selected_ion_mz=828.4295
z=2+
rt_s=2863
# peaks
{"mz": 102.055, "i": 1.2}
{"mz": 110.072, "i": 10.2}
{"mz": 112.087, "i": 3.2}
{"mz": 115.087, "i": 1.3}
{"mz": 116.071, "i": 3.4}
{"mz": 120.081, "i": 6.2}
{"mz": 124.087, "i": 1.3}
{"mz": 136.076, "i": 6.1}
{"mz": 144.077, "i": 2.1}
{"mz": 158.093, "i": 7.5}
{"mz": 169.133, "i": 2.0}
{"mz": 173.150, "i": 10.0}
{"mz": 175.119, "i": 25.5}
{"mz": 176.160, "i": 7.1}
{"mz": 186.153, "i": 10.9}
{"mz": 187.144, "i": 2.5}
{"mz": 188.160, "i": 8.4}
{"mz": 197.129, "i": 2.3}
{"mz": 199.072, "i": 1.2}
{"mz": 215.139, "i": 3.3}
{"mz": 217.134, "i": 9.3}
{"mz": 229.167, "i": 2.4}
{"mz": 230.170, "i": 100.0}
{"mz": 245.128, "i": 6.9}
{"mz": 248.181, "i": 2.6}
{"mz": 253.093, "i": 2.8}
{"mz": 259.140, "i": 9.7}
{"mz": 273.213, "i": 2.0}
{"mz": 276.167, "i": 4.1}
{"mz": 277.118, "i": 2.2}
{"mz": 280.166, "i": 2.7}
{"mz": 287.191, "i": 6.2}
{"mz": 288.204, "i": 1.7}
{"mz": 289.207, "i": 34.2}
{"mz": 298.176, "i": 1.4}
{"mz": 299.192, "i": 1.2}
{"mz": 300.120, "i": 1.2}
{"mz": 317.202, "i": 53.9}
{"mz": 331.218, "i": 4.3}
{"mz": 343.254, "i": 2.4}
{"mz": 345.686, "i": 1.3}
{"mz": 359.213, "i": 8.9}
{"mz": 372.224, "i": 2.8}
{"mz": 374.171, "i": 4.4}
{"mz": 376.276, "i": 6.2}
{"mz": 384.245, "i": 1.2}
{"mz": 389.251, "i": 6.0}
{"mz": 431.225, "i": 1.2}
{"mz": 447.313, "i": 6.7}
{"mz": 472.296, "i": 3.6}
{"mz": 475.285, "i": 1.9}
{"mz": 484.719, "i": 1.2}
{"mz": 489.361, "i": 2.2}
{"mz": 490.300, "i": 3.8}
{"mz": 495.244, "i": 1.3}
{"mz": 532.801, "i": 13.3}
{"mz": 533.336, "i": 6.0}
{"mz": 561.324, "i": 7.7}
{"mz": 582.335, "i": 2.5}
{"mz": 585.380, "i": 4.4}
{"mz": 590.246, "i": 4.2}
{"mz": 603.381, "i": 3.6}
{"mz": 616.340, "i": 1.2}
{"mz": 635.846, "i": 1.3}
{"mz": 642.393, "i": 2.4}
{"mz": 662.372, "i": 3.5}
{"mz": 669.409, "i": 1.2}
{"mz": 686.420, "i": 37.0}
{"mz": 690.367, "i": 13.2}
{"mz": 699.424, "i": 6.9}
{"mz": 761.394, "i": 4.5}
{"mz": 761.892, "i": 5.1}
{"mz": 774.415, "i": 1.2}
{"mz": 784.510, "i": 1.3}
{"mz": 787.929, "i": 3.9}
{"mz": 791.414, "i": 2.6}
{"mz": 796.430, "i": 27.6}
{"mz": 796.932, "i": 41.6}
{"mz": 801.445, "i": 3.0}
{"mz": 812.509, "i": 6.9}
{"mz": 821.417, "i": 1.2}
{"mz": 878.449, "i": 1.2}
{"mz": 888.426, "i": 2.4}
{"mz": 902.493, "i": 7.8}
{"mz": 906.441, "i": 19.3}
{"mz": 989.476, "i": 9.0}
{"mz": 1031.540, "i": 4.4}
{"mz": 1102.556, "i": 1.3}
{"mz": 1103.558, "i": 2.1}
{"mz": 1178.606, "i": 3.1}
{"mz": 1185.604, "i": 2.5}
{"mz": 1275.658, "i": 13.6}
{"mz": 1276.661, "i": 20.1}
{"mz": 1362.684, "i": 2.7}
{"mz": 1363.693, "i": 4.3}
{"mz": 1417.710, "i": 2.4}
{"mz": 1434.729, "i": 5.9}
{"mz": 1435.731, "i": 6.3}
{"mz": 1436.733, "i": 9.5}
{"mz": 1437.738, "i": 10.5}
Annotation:
102.055 Imm-E
112.087 Imm-R-NH3
120.081 Imm-F
158.093 y_1-NH3
175.119 y_1
230.170 tag ion
259.140 y_2-NH3
276.167 y_2
289.207 a_1
317.202 b_1
372.224 y_3-NH3
374.171 int(PFE)
389.251 y_3
490.300 y_4
561.324 b_3
590.246 int(PFETD)
603.381 y_5
662.372 a_4
686.420 y_6-CH4SO
690.367 b_4
791.414 b_5
796.430 p-CH4SO²⁺
796.932 p-CH4SO²⁺ iso1
801.445 y_7-CH4SO
878.449 a_6
888.426 b_6-H2O
902.493 y_8-CH4SO
906.441 b_6
989.476 b_7-CH4SO
1031.540 y_9-CH4SO
1102.556 b_8-CH4SO
1178.606 y_10-CH4SO
1275.658 y_11-CH4SO
1276.661 y_11-CH4SO iso1
1362.684 b_10-H2O
1363.693 b_10-H2O iso1
Proposed sequence: (tmt)-SPFETDM(ox)LTLTR, 99%
PTMs: a TMT 6/10/11-plex tag on the N-terminus and oxidation on M7; Formula: C69[13C]4H119N16[15N]O24S; Calculated mass: 1654.8439 Da; Share of listed intensity explained: 66%; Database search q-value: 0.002; Taxon: Mus musculus; Observed mass: 1654.844 Da

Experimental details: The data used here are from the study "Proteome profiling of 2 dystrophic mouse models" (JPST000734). Species sampled: Mus musculus. Sample conditions: strain: C57BL/6 background; material: tibialis anterior muscle; health: mixed: healthy and Duchenne muscular dystrophy models; time: 80 weeks of age; multiplexed genotypes: wild type, mdx, mdx52 (3 mice each); fraction: IEF fraction 35. Digestion was done with trypsin. Run on Q Exactive, fragmented with HCD.